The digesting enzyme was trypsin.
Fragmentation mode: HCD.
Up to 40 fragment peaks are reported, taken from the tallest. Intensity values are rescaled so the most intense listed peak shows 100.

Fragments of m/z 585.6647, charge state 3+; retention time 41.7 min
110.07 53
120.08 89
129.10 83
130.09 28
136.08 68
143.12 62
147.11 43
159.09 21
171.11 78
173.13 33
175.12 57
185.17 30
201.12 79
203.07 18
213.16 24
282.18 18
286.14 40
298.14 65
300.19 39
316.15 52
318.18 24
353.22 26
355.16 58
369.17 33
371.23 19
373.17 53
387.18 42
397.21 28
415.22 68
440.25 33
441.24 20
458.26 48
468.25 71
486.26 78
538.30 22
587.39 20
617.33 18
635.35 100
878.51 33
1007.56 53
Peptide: VLTRPVPDELPTVYR
Estimated probability: 0.90
Elemental formula: C80H131N21O23; Precursor mass error: -0.2 ppm; Matched intensity: 23%; Cleavages seen: 6 of 14; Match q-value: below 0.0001; Order not fixed by the main ion series: V1-L2, T3-D8, T12-Y14
Identified fragments:
- 635.35: y5
- 136.08: Imm-Y
- 175.12: y1
- 1007.56: b9
- 878.51: b8
- 185.17: a2
- 318.18: y5^2+
- 213.16: b2
- 538.30: y4